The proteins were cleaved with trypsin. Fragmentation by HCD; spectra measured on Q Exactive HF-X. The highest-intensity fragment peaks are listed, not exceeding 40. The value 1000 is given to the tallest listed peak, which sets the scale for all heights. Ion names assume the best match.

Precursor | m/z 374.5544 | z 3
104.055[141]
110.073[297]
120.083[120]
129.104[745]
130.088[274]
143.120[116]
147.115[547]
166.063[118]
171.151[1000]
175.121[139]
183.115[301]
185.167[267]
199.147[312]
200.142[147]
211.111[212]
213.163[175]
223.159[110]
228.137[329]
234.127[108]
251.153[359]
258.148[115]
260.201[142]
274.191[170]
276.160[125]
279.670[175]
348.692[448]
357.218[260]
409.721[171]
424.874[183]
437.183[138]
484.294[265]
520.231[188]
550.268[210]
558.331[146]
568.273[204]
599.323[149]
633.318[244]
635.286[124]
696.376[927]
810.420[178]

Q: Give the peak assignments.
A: 147.115 -> y1 +K; 260.201 -> y2 +L; 484.294 -> y4 +SH; 599.323 -> y5 +D; 696.376 -> y6 +P; 348.692 -> y6^2; 810.420 -> y7 +N; 199.147 -> b2 +VV; 129.104 -> y1-H2O; 130.088 -> y1-NH3; 171.151 -> a2; 185.167 -> internal VL-CO; 200.142 -> internal LN-CO; 213.163 -> internal VL; 223.159 -> internal HL-CO; 228.137 -> internal LN; 251.153 -> internal HL; 437.183 -> internal PDSH; 550.268 -> internal PDSHL; 110.073 -> imm H

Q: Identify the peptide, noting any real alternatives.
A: VVLNPDSHLK [confident, 99%]

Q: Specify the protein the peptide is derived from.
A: Biotin/lipoyl-binding protein (KII88_04100, A0AB35FYM3, Leuconostoc gelidum), residues 331 to 340 (other genes whose proteins hold it: 2).